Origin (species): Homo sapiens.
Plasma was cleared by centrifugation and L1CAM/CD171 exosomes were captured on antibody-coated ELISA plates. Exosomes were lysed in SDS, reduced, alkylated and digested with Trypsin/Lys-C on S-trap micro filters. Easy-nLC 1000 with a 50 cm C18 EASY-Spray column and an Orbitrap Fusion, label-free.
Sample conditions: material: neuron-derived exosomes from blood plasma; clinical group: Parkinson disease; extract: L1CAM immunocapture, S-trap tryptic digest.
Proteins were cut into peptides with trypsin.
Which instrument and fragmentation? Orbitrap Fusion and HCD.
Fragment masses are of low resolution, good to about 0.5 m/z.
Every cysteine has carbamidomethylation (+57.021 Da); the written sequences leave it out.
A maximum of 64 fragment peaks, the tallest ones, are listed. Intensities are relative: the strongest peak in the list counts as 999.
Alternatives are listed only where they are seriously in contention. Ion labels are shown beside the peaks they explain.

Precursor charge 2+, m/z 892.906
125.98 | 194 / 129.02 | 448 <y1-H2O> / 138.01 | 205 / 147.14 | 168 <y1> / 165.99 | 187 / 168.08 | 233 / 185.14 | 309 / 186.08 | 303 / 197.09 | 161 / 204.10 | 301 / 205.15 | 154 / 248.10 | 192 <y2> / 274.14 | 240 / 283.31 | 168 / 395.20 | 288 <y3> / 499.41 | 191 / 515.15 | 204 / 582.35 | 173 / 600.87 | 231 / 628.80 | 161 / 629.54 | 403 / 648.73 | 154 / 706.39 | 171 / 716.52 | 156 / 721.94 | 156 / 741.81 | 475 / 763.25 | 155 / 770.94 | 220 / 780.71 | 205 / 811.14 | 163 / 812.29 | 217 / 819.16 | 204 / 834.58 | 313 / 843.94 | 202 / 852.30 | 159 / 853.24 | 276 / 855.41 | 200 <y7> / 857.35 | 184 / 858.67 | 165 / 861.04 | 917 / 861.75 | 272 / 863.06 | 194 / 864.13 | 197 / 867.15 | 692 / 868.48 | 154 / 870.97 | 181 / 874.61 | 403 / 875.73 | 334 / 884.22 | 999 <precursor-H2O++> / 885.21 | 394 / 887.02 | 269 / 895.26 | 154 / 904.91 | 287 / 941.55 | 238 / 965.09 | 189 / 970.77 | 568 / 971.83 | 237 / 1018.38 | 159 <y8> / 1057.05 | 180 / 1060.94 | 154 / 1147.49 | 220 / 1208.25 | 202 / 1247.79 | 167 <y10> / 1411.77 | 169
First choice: KVM(ox)YTQYEDESFTK
P(correct): 90%
PTMs: oxidation on M3
Calculated monoisotopic mass: 1783.7975 Da
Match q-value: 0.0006
Source protein: Coagulation factor V (F5, P12259)
Protein's organism: Homo sapiens
Order not fixed by the main ion series: K1-Y4, T5-Q6, E8-S11